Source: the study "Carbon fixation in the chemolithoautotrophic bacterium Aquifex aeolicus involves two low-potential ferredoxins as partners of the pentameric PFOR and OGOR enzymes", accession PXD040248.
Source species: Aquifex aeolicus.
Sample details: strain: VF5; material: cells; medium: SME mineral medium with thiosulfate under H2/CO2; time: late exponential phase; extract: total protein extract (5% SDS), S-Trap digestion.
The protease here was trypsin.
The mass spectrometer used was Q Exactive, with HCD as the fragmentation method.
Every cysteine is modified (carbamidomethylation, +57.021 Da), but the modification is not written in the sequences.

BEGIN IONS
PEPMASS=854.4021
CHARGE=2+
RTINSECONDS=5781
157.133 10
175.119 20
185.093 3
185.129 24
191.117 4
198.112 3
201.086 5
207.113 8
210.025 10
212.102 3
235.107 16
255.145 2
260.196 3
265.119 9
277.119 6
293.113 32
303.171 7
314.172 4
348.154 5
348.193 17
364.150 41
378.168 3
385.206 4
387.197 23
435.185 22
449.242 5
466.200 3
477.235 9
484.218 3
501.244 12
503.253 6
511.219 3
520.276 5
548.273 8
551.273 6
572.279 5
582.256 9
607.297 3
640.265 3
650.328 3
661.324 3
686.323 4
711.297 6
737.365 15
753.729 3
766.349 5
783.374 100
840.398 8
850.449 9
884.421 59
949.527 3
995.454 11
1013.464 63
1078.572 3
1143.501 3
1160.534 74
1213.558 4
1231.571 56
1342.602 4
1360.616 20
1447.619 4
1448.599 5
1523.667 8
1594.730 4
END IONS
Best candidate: IAYEAFETPNANPDR [99%]
Formula: C75H110N20O26
Calculated monoisotopic mass: 1706.7900 Da
Mass error: -0.2 ppm
From protein: MPN domain-containing protein (aq_1691, O67597)
Position in protein: 38-52
Observed mass: 1706.790 Da
Ion assignments:
| m/z | ion |
|---|---|
| 157.13 | a2 |
| 175.12 | y1 |
| 185.13 | b2 |
| 201.09 | int EA |
| 207.11 | int AY-CO |
| 212.10 | int PN |
| 235.11 | int AY |
| 265.12 | int YE-CO |
| 277.12 | int FE |
| 293.11 | int YE |
| 348.15 | int EAF |
| 348.19 | b3 |
| 364.15 | int AYE |
| 378.17 | int FET |
| 387.20 | y3 |
| 435.19 | int AYEA |
| 449.24 | a4 |
| 477.24 | b4 |
| 484.22 | y4-NH3 |
| 501.24 | y4 |
| 511.22 | int YEAF |
| 520.28 | a5 |
| 548.27 | b5 |
| 572.28 | y5 |
| 686.32 | y6 |
| 766.35 | y7-NH3 |
| 783.37 | y7 |
| 884.42 | y8 |
| 995.45 | y9-H2O |
| 1013.46 | y9 |
| 1143.50 | y10-NH3 |
| 1160.53 | y10 |
| 1213.56 | y11-H2O |
| 1231.57 | y11 |
| 1342.60 | y12-H2O |
| 1360.62 | y12 |
| 1523.67 | y13 |
| 1594.73 | y14 |